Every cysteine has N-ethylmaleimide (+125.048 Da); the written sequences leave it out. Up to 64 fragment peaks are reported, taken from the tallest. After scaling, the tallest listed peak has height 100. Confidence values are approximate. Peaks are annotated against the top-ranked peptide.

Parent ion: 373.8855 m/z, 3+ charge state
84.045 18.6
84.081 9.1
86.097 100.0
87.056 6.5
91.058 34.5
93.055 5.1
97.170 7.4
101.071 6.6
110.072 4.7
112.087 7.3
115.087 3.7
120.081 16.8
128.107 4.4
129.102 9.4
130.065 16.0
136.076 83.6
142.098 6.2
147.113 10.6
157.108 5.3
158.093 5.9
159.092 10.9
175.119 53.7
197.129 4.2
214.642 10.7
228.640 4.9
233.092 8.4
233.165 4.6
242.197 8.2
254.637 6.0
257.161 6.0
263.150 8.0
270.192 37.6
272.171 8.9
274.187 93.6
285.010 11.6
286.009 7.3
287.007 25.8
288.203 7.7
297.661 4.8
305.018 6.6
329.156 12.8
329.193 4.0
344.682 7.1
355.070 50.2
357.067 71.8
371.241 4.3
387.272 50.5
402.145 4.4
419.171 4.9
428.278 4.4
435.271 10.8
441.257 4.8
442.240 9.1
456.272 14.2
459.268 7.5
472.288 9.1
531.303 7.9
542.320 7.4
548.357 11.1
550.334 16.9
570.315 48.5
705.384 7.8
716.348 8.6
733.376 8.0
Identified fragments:
86.097 → imm(L/I)
274.187 → y2
136.076 → imm(Y)
175.119 → y1
387.272 → y3
570.315 → b4
270.192 → b2
550.334 → y4
456.272 → b3
159.092 → imm(W)
716.348 → b5-NH3
242.197 → a2
733.376 → b5
705.384 → a5
542.320 → a4
112.087 → imm(R-NH3)
87.056 → imm(N)
257.161 → y2-NH3
158.093 → y1-NH3
157.108 → y1-H2O
228.640 → b3++
428.278 → a3
Match: RLWNYLVR (confidence 99%)
Monoisotopic mass: 1118.6349 Da; Mass error: -0.2 ppm; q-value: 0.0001; From protein: Uncharacterized protein DmX (Rbcn-3A, Q24593); Position in protein: 2989-2996; Organism: Drosophila melanogaster

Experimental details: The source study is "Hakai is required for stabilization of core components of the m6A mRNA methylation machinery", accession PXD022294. Taxon: Drosophila melanogaster. The sample: strain: S2R+; material: cells; genotype: control knockdown (lacZ dsRNA). Digestion: trypsin. Measured on Q Exactive Plus (HCD).